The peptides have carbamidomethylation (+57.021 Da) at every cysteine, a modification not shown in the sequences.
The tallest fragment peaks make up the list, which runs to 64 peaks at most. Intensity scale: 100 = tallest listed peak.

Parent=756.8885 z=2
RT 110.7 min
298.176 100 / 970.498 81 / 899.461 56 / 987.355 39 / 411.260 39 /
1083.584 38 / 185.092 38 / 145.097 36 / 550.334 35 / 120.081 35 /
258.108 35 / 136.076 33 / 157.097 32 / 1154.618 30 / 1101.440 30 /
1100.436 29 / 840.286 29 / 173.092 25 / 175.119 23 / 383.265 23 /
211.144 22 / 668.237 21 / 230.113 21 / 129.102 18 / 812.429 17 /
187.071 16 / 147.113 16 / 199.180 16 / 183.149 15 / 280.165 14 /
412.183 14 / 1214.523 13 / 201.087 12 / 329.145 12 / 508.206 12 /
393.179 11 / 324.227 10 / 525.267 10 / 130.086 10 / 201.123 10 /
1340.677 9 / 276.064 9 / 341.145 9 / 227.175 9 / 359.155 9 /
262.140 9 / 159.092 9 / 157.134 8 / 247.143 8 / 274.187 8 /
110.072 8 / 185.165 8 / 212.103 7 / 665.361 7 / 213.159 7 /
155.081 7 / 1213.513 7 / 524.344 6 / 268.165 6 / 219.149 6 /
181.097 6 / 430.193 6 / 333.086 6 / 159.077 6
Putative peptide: TAGEALASFDYIVR (secure)
Mods: none
Formula: C68H105N17O22
Precursor mass error: +0.3 ppm
Bonds covered: 11 of 13
Protein match: Prostaglandin E synthase 2 (ptgesl, A0A8P4KF70)
Organism: Dicentrarchus labrax
Observed mass: 1511.762 Da
Order not fixed by the main ion series: T1-A2, Y11-I12
Assigned peaks:
m/z 970.498: y8
m/z 899.461: y7
m/z 1083.584: y9
m/z 145.097: a2
m/z 550.334: y4
m/z 120.081: immonium F
m/z 258.108: internal AGE
m/z 136.076: immonium Y
m/z 1154.618: y10
m/z 173.092: b2
m/z 175.119: y1
m/z 230.113: b3
m/z 812.429: y6
m/z 187.071: internal GE
m/z 412.183: b5-H2O
m/z 201.087: internal EA
m/z 329.145: internal AGEA
m/z 525.267: b6-H2O
m/z 1340.677: y12
m/z 341.145: b4-H2O
m/z 359.155: b4
m/z 274.187: y2
m/z 185.165: internal IV-CO
m/z 212.103: b3-H2O
m/z 665.361: y5
m/z 213.159: internal IV
m/z 155.081: b2-H2O
m/z 430.193: b5
m/z 159.077: internal AS
Likely also present: SPLIIFGDCDMDK/2 at m/z 755.85, with y1 147.113, b2 185.092, y2 262.140, b3 298.176, y3 393.179, b4 411.260, y4 508.206, b5 524.344, y5 668.237, y7 840.286, y8 987.355, y9 1100.436, y10 1213.513

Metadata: The sample was taken from Dicentrarchus labrax. Experimental condition: material: liver; time: 85 days of feeding. The peptides result from digestion with trypsin. MS/MS acquired on Q Exactive.